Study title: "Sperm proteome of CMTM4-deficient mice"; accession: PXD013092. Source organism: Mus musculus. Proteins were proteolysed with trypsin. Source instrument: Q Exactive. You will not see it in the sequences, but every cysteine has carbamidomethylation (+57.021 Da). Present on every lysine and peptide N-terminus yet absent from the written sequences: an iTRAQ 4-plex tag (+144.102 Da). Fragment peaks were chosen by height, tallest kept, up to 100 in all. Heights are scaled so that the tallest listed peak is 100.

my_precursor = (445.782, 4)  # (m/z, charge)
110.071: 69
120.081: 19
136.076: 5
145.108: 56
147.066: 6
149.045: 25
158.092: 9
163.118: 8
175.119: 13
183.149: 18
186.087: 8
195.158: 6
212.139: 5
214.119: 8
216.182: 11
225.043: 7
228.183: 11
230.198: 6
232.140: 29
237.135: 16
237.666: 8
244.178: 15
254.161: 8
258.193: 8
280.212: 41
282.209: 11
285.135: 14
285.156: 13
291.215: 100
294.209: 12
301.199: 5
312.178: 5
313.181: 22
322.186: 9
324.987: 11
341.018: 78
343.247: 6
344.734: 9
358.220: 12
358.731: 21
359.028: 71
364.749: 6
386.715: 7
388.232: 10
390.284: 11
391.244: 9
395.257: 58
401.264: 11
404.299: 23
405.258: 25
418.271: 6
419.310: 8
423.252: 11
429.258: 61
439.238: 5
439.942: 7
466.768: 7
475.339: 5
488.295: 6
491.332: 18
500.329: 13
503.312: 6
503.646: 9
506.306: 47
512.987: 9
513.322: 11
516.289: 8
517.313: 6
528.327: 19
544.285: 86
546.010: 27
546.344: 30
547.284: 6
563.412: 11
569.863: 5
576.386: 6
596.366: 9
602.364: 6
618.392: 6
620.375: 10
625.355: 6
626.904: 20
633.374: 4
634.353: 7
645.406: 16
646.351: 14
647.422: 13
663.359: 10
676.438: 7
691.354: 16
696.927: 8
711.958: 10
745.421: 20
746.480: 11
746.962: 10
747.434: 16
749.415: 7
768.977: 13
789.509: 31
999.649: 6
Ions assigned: {"291.215": "y1", "563.412": "y2", "282.209": "y2++", "789.509": "y4", "395.257": "y4++", "999.649": "y6", "500.329": "y6++", "626.904": "y8++", "418.271": "y8+++", "676.438": "y9++", "711.958": "y10++", "768.977": "y11++", "512.987": "y11+++", "244.178": "b1", "358.220": "b2", "429.258": "b3", "528.327": "b4", "391.244": "b6++", "569.863": "y7-NH3++", "618.392": "y8-NH3++", "216.182": "a1", "401.264": "a3", "285.156": "internal NAV", "145.108": "whole tag", "513.322": "y11+++ M+1"}
Peptide call: VNAVPRPIPEKK
Posterior probability: 90%
PTMs: only the fixed ones
Calculated monoisotopic mass: 1779.1096 Da
Cleavages seen: 8 of 11
From protein: Transmembrane 9 superfamily member 3 (Tm9sf3, Q9ET30)
Residues: 428-439
Species: Mus musculus